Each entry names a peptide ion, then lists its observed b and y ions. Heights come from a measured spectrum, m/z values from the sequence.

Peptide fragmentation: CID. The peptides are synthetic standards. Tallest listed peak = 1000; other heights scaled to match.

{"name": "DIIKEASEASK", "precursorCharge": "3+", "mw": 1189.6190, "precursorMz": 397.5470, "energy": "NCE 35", "peaks": [
  {"mz": 147.113, "intensity": 20, "assignment": "y1"},
  {"mz": 229.118, "intensity": 170, "assignment": "b2"},
  {"mz": 234.145, "intensity": 10, "assignment": "y2"},
  {"mz": 235.652, "intensity": 10, "assignment": "b4^2"},
  {"mz": 261.132, "intensity": 20, "assignment": "y5^2"},
  {"mz": 296.650, "intensity": 20, "assignment": "y6^2"},
  {"mz": 300.174, "intensity": 20, "assignment": "b5^2"},
  {"mz": 305.182, "intensity": 60, "assignment": "y3"},
  {"mz": 335.692, "intensity": 30, "assignment": "b6^2"},
  {"mz": 342.202, "intensity": 20, "assignment": "b3"},
  {"mz": 361.172, "intensity": 10, "assignment": "y7^2"},
  {"mz": 379.208, "intensity": 170, "assignment": "b7^2"},
  {"mz": 425.219, "intensity": 100, "assignment": "y8^2"},
  {"mz": 434.225, "intensity": 60, "assignment": "y4"},
  {"mz": 443.729, "intensity": 40, "assignment": "b8^2"},
  {"mz": 470.297, "intensity": 20, "assignment": "b4"},
  {"mz": 479.248, "intensity": 20, "assignment": "b9^2"},
  {"mz": 481.761, "intensity": 1000, "assignment": "y9^2"},
  {"mz": 521.257, "intensity": 60, "assignment": "y5"},
  {"mz": 522.764, "intensity": 30, "assignment": "b10^2"},
  {"mz": 538.303, "intensity": 30, "assignment": "y10^2"},
  {"mz": 592.294, "intensity": 20, "assignment": "y6"},
  {"mz": 670.377, "intensity": 20, "assignment": "b6"},
  {"mz": 721.336, "intensity": 50, "assignment": "y7"}
]}

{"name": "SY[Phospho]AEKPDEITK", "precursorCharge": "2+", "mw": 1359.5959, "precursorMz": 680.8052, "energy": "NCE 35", "peaks": [
  {"mz": 248.160, "intensity": 80, "assignment": "y2"},
  {"mz": 303.161, "intensity": 170, "assignment": "y5^2"},
  {"mz": 331.069, "intensity": 300, "assignment": "b2"},
  {"mz": 361.245, "intensity": 80, "assignment": "y3"},
  {"mz": 402.106, "intensity": 240, "assignment": "b3"},
  {"mz": 490.287, "intensity": 240, "assignment": "y4"},
  {"mz": 515.774, "intensity": 80, "assignment": "y9^2"},
  {"mz": 531.149, "intensity": 480, "assignment": "b4"},
  {"mz": 557.229, "intensity": 10, "assignment": "b9^2"},
  {"mz": 605.314, "intensity": 20, "assignment": "y5"},
  {"mz": 607.753, "intensity": 30, "assignment": "b10^2"},
  {"mz": 637.289, "intensity": 50, "assignment": "y10^2"},
  {"mz": 659.244, "intensity": 110, "assignment": "b5"},
  {"mz": 702.367, "intensity": 1000, "assignment": "y6"},
  {"mz": 830.462, "intensity": 350, "assignment": "y7"},
  {"mz": 871.323, "intensity": 250, "assignment": "b7"},
  {"mz": 959.504, "intensity": 100, "assignment": "y8"},
  {"mz": 1000.366, "intensity": 110, "assignment": "b8"},
  {"mz": 1030.542, "intensity": 200, "assignment": "y9"},
  {"mz": 1113.450, "intensity": 170, "assignment": "b9"},
  {"mz": 1214.498, "intensity": 60, "assignment": "b10"}
]}

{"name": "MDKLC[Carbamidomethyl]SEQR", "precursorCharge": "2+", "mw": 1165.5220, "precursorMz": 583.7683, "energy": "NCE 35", "peaks": [
  {"mz": 175.119, "intensity": 17, "assignment": "y1"},
  {"mz": 244.631, "intensity": 86, "assignment": "b4^2"},
  {"mz": 247.075, "intensity": 17, "assignment": "b2"},
  {"mz": 303.178, "intensity": 121, "assignment": "y2"},
  {"mz": 340.145, "intensity": 34, "assignment": "y5^2"},
  {"mz": 375.170, "intensity": 121, "assignment": "b3"},
  {"mz": 432.220, "intensity": 69, "assignment": "y3"},
  {"mz": 460.735, "intensity": 1000, "assignment": "y7^2"},
  {"mz": 488.254, "intensity": 293, "assignment": "b4"},
  {"mz": 496.712, "intensity": 34, "assignment": "b8^2"},
  {"mz": 518.248, "intensity": 172, "assignment": "y8^2"},
  {"mz": 519.252, "intensity": 328, "assignment": "y4"},
  {"mz": 648.284, "intensity": 52, "assignment": "b5"},
  {"mz": 679.283, "intensity": 638, "assignment": "y5"},
  {"mz": 735.316, "intensity": 34, "assignment": "b6"},
  {"mz": 792.367, "intensity": 672, "assignment": "y6"},
  {"mz": 864.359, "intensity": 69, "assignment": "b7"},
  {"mz": 920.462, "intensity": 34, "assignment": "y7"},
  {"mz": 992.418, "intensity": 69, "assignment": "b8"},
  {"mz": 1035.489, "intensity": 34, "assignment": "y8"}
]}

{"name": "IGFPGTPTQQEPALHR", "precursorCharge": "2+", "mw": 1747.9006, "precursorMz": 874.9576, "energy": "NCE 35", "peaks": [
  {"mz": 312.178, "intensity": 20, "assignment": "y2"},
  {"mz": 573.303, "intensity": 30, "assignment": "b6"},
  {"mz": 588.810, "intensity": 70, "assignment": "y10^2"},
  {"mz": 593.352, "intensity": 160, "assignment": "y5"},
  {"mz": 639.333, "intensity": 20, "assignment": "y11^2"},
  {"mz": 667.844, "intensity": 10, "assignment": "y12^2"},
  {"mz": 716.371, "intensity": 1000, "assignment": "y13^2"},
  {"mz": 722.394, "intensity": 50, "assignment": "y6"},
  {"mz": 789.905, "intensity": 200, "assignment": "y14^2"},
  {"mz": 818.416, "intensity": 30, "assignment": "y15^2"},
  {"mz": 850.453, "intensity": 40, "assignment": "y7"},
  {"mz": 978.512, "intensity": 20, "assignment": "y8"},
  {"mz": 1079.559, "intensity": 10, "assignment": "y9"},
  {"mz": 1156.563, "intensity": 40, "assignment": "b11"},
  {"mz": 1176.612, "intensity": 320, "assignment": "y10"},
  {"mz": 1277.660, "intensity": 20, "assignment": "y11"},
  {"mz": 1334.681, "intensity": 20, "assignment": "y12"},
  {"mz": 1431.734, "intensity": 20, "assignment": "y13"},
  {"mz": 1437.737, "intensity": 10, "assignment": "b14"},
  {"mz": 1574.796, "intensity": 20, "assignment": "b15"}
]}

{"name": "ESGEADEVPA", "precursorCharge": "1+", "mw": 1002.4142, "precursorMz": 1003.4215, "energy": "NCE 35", "peaks": [
  {"mz": 589.210, "intensity": 30, "assignment": "b6"},
  {"mz": 601.283, "intensity": 10, "assignment": "y6"},
  {"mz": 718.253, "intensity": 30, "assignment": "b7"},
  {"mz": 817.321, "intensity": 1000, "assignment": "b8"},
  {"mz": 914.374, "intensity": 30, "assignment": "b9"}
]}

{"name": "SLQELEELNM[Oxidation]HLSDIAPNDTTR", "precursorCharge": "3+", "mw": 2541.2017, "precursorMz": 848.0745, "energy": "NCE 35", "peaks": [
  {"mz": 329.182, "intensity": 20, "assignment": "b3"},
  {"mz": 352.172, "intensity": 60, "assignment": "y6^2"},
  {"mz": 377.214, "intensity": 30, "assignment": "y3"},
  {"mz": 387.691, "intensity": 20, "assignment": "y7^2"},
  {"mz": 458.225, "intensity": 30, "assignment": "b4"},
  {"mz": 492.241, "intensity": 10, "assignment": "y4"},
  {"mz": 545.262, "intensity": 10, "assignment": "y10^2"},
  {"mz": 571.309, "intensity": 60, "assignment": "b5"},
  {"mz": 601.804, "intensity": 10, "assignment": "y11^2"},
  {"mz": 606.284, "intensity": 30, "assignment": "y5"},
  {"mz": 670.334, "intensity": 60, "assignment": "y12^2"},
  {"mz": 700.351, "intensity": 60, "assignment": "b6"},
  {"mz": 703.337, "intensity": 1000, "assignment": "y6"},
  {"mz": 727.353, "intensity": 90, "assignment": "b12^2"},
  {"mz": 743.851, "intensity": 60, "assignment": "y13^2"},
  {"mz": 770.869, "intensity": 110, "assignment": "b13^2"},
  {"mz": 774.374, "intensity": 610, "assignment": "y7"},
  {"mz": 800.873, "intensity": 190, "assignment": "y14^2"},
  {"mz": 828.383, "intensity": 430, "assignment": "b14^2"},
  {"mz": 829.394, "intensity": 170, "assignment": "b7"},
  {"mz": 857.415, "intensity": 40, "assignment": "y15^2"},
  {"mz": 884.925, "intensity": 530, "assignment": "b15^2"},
  {"mz": 887.458, "intensity": 170, "assignment": "y8"},
  {"mz": 920.443, "intensity": 970, "assignment": "b16^2"},
  {"mz": 921.936, "intensity": 300, "assignment": "y16^2"},
  {"mz": 942.478, "intensity": 90, "assignment": "b8"},
  {"mz": 968.970, "intensity": 30, "assignment": "b17^2"},
  {"mz": 986.457, "intensity": 350, "assignment": "y17^2"},
  {"mz": 1002.485, "intensity": 130, "assignment": "y9"},
  {"mz": 1025.991, "intensity": 10, "assignment": "b18^2"},
  {"mz": 1043.000, "intensity": 150, "assignment": "y18^2"},
  {"mz": 1056.521, "intensity": 20, "assignment": "b9"},
  {"mz": 1083.505, "intensity": 30, "assignment": "b19^2"},
  {"mz": 1089.517, "intensity": 80, "assignment": "y10"},
  {"mz": 1107.521, "intensity": 200, "assignment": "y19^2"},
  {"mz": 1171.550, "intensity": 130, "assignment": "y20^2"},
  {"mz": 1184.552, "intensity": 20, "assignment": "b21^2"},
  {"mz": 1203.556, "intensity": 10, "assignment": "b10"},
  {"mz": 1340.615, "intensity": 10, "assignment": "b11"},
  {"mz": 1453.699, "intensity": 20, "assignment": "b12"},
  {"mz": 1655.758, "intensity": 10, "assignment": "b14"},
  {"mz": 1839.879, "intensity": 20, "assignment": "b16"}
]}

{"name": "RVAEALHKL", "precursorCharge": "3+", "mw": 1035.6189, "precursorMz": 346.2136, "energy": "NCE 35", "peaks": [
  {"mz": 130.602, "intensity": 70, "assignment": "y2^2"},
  {"mz": 132.102, "intensity": 50, "assignment": "y1"},
  {"mz": 199.132, "intensity": 290, "assignment": "y3^2"},
  {"mz": 228.632, "intensity": 70, "assignment": "b4^2"},
  {"mz": 256.177, "intensity": 410, "assignment": "b2"},
  {"mz": 260.197, "intensity": 200, "assignment": "y2"},
  {"mz": 264.150, "intensity": 60, "assignment": "b5^2"},
  {"mz": 291.192, "intensity": 970, "assignment": "y5^2"},
  {"mz": 320.692, "intensity": 20, "assignment": "b6^2"},
  {"mz": 327.214, "intensity": 440, "assignment": "b3"},
  {"mz": 355.713, "intensity": 10, "assignment": "y6^2"},
  {"mz": 389.222, "intensity": 180, "assignment": "b7^2"},
  {"mz": 391.232, "intensity": 20, "assignment": "y7^2"},
  {"mz": 397.256, "intensity": 1000, "assignment": "y3"},
  {"mz": 440.766, "intensity": 20, "assignment": "y8^2"},
  {"mz": 453.269, "intensity": 530, "assignment": "b8^2"},
  {"mz": 456.257, "intensity": 940, "assignment": "b4"},
  {"mz": 510.340, "intensity": 300, "assignment": "y4"},
  {"mz": 527.294, "intensity": 820, "assignment": "b5"},
  {"mz": 581.377, "intensity": 150, "assignment": "y5"},
  {"mz": 640.378, "intensity": 130, "assignment": "b6"},
  {"mz": 777.437, "intensity": 20, "assignment": "b7"}
]}

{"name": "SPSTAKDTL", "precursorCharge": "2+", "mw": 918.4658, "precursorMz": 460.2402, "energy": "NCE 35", "peaks": [
  {"mz": 132.102, "intensity": 30, "assignment": "y1"},
  {"mz": 185.092, "intensity": 630, "assignment": "b2"},
  {"mz": 233.150, "intensity": 70, "assignment": "y2"},
  {"mz": 272.124, "intensity": 100, "assignment": "b3"},
  {"mz": 286.656, "intensity": 20, "assignment": "b6^2"},
  {"mz": 324.682, "intensity": 20, "assignment": "y6^2"},
  {"mz": 344.169, "intensity": 20, "assignment": "b7^2"},
  {"mz": 348.177, "intensity": 30, "assignment": "y3"},
  {"mz": 368.198, "intensity": 270, "assignment": "y7^2"},
  {"mz": 373.172, "intensity": 150, "assignment": "b4"},
  {"mz": 394.693, "intensity": 400, "assignment": "b8^2"},
  {"mz": 416.724, "intensity": 930, "assignment": "y8^2"},
  {"mz": 444.209, "intensity": 140, "assignment": "b5"},
  {"mz": 476.271, "intensity": 190, "assignment": "y4"},
  {"mz": 547.309, "intensity": 660, "assignment": "y5"},
  {"mz": 572.304, "intensity": 70, "assignment": "b6"},
  {"mz": 648.356, "intensity": 420, "assignment": "y6"},
  {"mz": 687.331, "intensity": 130, "assignment": "b7"},
  {"mz": 735.388, "intensity": 1000, "assignment": "y7"},
  {"mz": 788.378, "intensity": 430, "assignment": "b8"},
  {"mz": 832.441, "intensity": 10, "assignment": "y8"}
]}

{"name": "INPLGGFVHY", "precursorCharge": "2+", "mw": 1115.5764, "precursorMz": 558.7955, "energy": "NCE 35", "peaks": [
  {"mz": 228.134, "intensity": 260, "assignment": "b2"},
  {"mz": 319.140, "intensity": 20, "assignment": "y2"},
  {"mz": 325.187, "intensity": 30, "assignment": "b3"},
  {"mz": 418.208, "intensity": 20, "assignment": "y3"},
  {"mz": 438.271, "intensity": 70, "assignment": "b4"},
  {"mz": 445.232, "intensity": 1000, "assignment": "y8^2"},
  {"mz": 468.259, "intensity": 80, "assignment": "b9^2"},
  {"mz": 495.293, "intensity": 30, "assignment": "b5"},
  {"mz": 502.253, "intensity": 50, "assignment": "y9^2"},
  {"mz": 622.298, "intensity": 50, "assignment": "y5"},
  {"mz": 679.320, "intensity": 180, "assignment": "y6"},
  {"mz": 792.404, "intensity": 20, "assignment": "y7"},
  {"mz": 889.457, "intensity": 830, "assignment": "y8"},
  {"mz": 935.510, "intensity": 20, "assignment": "b9"}
]}

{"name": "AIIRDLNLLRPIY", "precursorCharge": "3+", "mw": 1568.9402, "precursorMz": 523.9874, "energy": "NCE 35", "peaks": [
  {"mz": 182.081, "intensity": 150, "assignment": "y1"},
  {"mz": 185.128, "intensity": 90, "assignment": "b2"},
  {"mz": 227.660, "intensity": 20, "assignment": "b4^2"},
  {"mz": 274.663, "intensity": 10, "assignment": "y4^2"},
  {"mz": 295.165, "intensity": 10, "assignment": "y2"},
  {"mz": 298.213, "intensity": 20, "assignment": "b3"},
  {"mz": 331.205, "intensity": 50, "assignment": "y5^2"},
  {"mz": 341.716, "intensity": 40, "assignment": "b6^2"},
  {"mz": 387.747, "intensity": 140, "assignment": "y6^2"},
  {"mz": 392.218, "intensity": 130, "assignment": "y3"},
  {"mz": 398.737, "intensity": 200, "assignment": "b7^2"},
  {"mz": 444.769, "intensity": 80, "assignment": "y7^2"},
  {"mz": 454.314, "intensity": 50, "assignment": "b4"},
  {"mz": 455.279, "intensity": 550, "assignment": "b8^2"},
  {"mz": 501.311, "intensity": 190, "assignment": "y8^2"},
  {"mz": 511.821, "intensity": 670, "assignment": "b9^2"},
  {"mz": 548.319, "intensity": 460, "assignment": "y4"},
  {"mz": 569.341, "intensity": 30, "assignment": "b5"},
  {"mz": 589.872, "intensity": 220, "assignment": "b10^2"},
  {"mz": 636.875, "intensity": 100, "assignment": "y10^2"},
  {"mz": 638.398, "intensity": 20, "assignment": "b11^2"},
  {"mz": 661.403, "intensity": 650, "assignment": "y5"},
  {"mz": 682.425, "intensity": 60, "assignment": "b6"},
  {"mz": 693.417, "intensity": 560, "assignment": "y11^2"},
  {"mz": 694.940, "intensity": 1000, "assignment": "b12^2"},
  {"mz": 749.959, "intensity": 20, "assignment": "y12^2"},
  {"mz": 774.487, "intensity": 140, "assignment": "y6"},
  {"mz": 796.468, "intensity": 290, "assignment": "b7"},
  {"mz": 888.530, "intensity": 50, "assignment": "y7"},
  {"mz": 909.552, "intensity": 100, "assignment": "b8"}
]}

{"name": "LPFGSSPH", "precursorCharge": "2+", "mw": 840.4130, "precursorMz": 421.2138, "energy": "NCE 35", "peaks": [
  {"mz": 156.077, "intensity": 30, "assignment": "y1"},
  {"mz": 211.144, "intensity": 110, "assignment": "b2"},
  {"mz": 253.130, "intensity": 20, "assignment": "y2"},
  {"mz": 316.145, "intensity": 120, "assignment": "y6^2"},
  {"mz": 340.162, "intensity": 20, "assignment": "y3"},
  {"mz": 358.213, "intensity": 40, "assignment": "b3"},
  {"mz": 364.672, "intensity": 1000, "assignment": "y7^2"},
  {"mz": 415.234, "intensity": 50, "assignment": "b4"},
  {"mz": 427.194, "intensity": 20, "assignment": "y4"},
  {"mz": 484.215, "intensity": 150, "assignment": "y5"},
  {"mz": 502.266, "intensity": 40, "assignment": "b5"},
  {"mz": 631.283, "intensity": 300, "assignment": "y6"},
  {"mz": 686.351, "intensity": 20, "assignment": "b7"},
  {"mz": 728.336, "intensity": 50, "assignment": "y7"}
]}